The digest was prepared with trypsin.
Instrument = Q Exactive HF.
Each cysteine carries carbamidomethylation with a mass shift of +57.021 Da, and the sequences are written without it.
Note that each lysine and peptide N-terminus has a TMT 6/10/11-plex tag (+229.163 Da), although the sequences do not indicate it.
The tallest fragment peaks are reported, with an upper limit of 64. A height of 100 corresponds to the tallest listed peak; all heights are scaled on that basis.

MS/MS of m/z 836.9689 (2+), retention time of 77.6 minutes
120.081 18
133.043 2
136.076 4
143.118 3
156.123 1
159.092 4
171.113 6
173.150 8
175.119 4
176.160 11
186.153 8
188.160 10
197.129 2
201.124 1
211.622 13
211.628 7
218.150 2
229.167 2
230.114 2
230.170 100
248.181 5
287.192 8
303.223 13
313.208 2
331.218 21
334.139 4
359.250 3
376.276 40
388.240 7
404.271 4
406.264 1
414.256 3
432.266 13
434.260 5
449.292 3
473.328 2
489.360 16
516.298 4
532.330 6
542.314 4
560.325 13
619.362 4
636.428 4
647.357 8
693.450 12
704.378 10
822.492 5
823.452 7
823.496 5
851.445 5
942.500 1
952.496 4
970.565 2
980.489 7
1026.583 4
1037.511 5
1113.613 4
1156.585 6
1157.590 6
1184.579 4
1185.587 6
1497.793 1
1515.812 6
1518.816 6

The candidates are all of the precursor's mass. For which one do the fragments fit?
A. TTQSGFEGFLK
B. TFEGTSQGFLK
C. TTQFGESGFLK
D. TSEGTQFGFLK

Result: A, TTQSGFEGFLK. The counts of b and y ions that match are 16 for A, 8 for B, 11 for C and 8 for D.

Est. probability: 0.99
Fragment ions: 376.276 = y1, 489.360 = y2, 636.428 = y3, 693.450 = y4, 822.492 = y5, 1026.583 = y7, 1113.613 = y8, 331.218 = b1, 432.266 = b2, 560.325 = b3, 647.357 = b4, 704.378 = b5, 851.445 = b6, 980.489 = b7, 1037.511 = b8, 1184.579 = b9, 359.250 = y1-NH3, 414.256 = b2-H2O, 542.314 = b3-H2O, 303.223 = a1, 404.271 = a2, 532.330 = a3, 619.362 = a4, 823.452 = a6, 952.496 = a7, 1156.585 = a9, 230.114 = internal TQ, 334.139 = internal GFE, 120.081 = F immonium, 230.170 = cleaved tag, 1157.590 = a9 M+1, 1185.587 = b9 M+1